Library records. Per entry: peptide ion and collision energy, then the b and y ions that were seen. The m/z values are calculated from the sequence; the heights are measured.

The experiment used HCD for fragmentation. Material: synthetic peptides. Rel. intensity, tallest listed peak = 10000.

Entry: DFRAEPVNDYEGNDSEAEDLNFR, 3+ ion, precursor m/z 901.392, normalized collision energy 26
864.421 | 10000 [y7]
619.283 | 7402 [b5]
793.384 | 5098 [y6]
1044.474 | 4900 [b9]
815.405 | 4800 [b7]
664.341 | 4199 [y5]
1080.496 | 4199 [y9]
1336.580 | 3999 [b11]
993.464 | 3899 [y8]
1366.587 | 3601 [y12]
436.230 | 3201 [y3]
697.305 | 3101 [b12++]
1195.523 | 2700 [y10]
929.448 | 2600 [b8]
1207.538 | 2600 [b10]
522.741 | 2200 [b9++]
549.314 | 2200 [y4]
175.119 | 1600 [y1]
604.273 | 1500 [b10++]
1309.566 | 1500 [y11]
955.395 | 1400 [b17++]
1393.602 | 1400 [b12]
1042.446 | 1300 [y18++]
322.187 | 1200 [y2]
419.204 | 1000 [b3]
1507.645 | 1000 [b13]
465.227 | 900 [b8++]

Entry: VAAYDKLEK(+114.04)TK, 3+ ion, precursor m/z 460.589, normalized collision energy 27
605.327 | 10000 [y9++]
640.846 | 9502 [y10++]
569.809 | 2300 [y8++]
171.113 | 1700 [b2]
732.425 | 1100 [y5]
488.277 | 1000 [y7++]
619.341 | 900 [y4]
430.764 | 500 [y6++]
490.298 | 500 [y3]
975.547 | 500 [y7]
860.520 | 400 [y6]
248.160 | 300 [y2]
147.113 | 200 [y1]
242.150 | 200 [b3]

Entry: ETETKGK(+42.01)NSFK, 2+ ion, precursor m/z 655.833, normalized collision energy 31
722.383 | 10000 [y6]
951.526 | 3999 [y8]
591.312 | 3701 [y10++]
850.478 | 3601 [y7]
476.267 | 3501 [y8++]
147.113 | 2600 [y1]
1080.568 | 2200 [y9]
231.098 | 2100 [b2]
294.181 | 1700 [y2]
495.256 | 1600 [y4]
540.788 | 1600 [y9++]
381.213 | 1300 [y3]
665.362 | 1000 [y5]
360.140 | 800 [b3]
425.743 | 800 [y7++]
461.188 | 600 [b4]
816.410 | 400 [b7]
930.453 | 400 [b8]
1164.553 | 400 [b10]
646.304 | 300 [b6]
1017.485 | 300 [b9]
509.246 | 100 [b9++]

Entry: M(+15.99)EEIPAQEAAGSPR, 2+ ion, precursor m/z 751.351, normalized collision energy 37
983.490 | 10000 [y10]
406.128 | 5200 [b3]
277.085 | 3401 [b2]
558.299 | 900 [y6]
1096.575 | 900 [y11]
886.438 | 600 [y9]
272.172 | 500 [y2]
687.342 | 500 [y7]
1225.617 | 500 [y12]
487.262 | 400 [y5]
815.401 | 400 [y8]
416.225 | 300 [y4]
175.119 | 200 [y1]
492.249 | 200 [y10++]
519.212 | 200 [b4]
359.204 | 100 [y3]

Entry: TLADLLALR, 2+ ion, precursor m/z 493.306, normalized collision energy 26
771.472 | 10000 [y7]
215.139 | 7700 [b2]
700.435 | 2300 [y6]
472.324 | 2000 [y4]
359.240 | 1600 [y3]
585.408 | 1300 [y5]
286.176 | 1100 [b3]
401.203 | 800 [b4]
288.203 | 400 [y2]
442.782 | 400 [y8++]
514.287 | 400 [b5]
175.119 | 300 [y1]
884.556 | 200 [y8]
627.371 | 100 [b6]

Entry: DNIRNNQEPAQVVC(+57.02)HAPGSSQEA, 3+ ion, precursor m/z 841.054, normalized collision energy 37
984.449 | 10000 [b8]
675.294 | 3701 [y7]
855.407 | 3101 [b7]
230.077 | 2200 [b2]
727.348 | 1801 [b6]
1152.539 | 1700 [b10]
499.262 | 1400 [b4]
690.337 | 1400 [b12++]
492.728 | 1300 [b8++]
640.803 | 1300 [b11++]
1280.598 | 1100 [b11]
428.207 | 1000 [b7++]
923.934 | 900 [b16++]
613.305 | 800 [b5]
219.098 | 700 [y2]
888.416 | 700 [b15++]
364.178 | 600 [b6++]
746.332 | 500 [y8]
347.156 | 400 [y3]
541.255 | 400 [b9++]
1379.666 | 400 [b12]
576.773 | 300 [b10++]
739.871 | 300 [b13++]
1043.421 | 300 [y10]
1478.735 | 300 [b13]

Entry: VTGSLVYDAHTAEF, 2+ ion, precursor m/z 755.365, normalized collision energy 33
201.123 | 10000 [b2]
953.400 | 7002 [y8]
604.273 | 5298 [y5]
458.261 | 5000 [b5]
1052.468 | 4500 [y9]
345.177 | 3701 [b4]
675.310 | 3601 [y6]
1309.606 | 2700 [y12]
790.337 | 2400 [y7]
258.145 | 2200 [b3]
166.086 | 2100 [y1]
1165.552 | 1500 [y10]
1410.654 | 900 [y13]
557.329 | 700 [b6]
295.129 | 600 [y2]
1252.584 | 600 [y11]
467.214 | 300 [y4]
522.261 | 200 [b10++]
1043.516 | 200 [b10]
1215.600 | 200 [b12]
1344.643 | 200 [b13]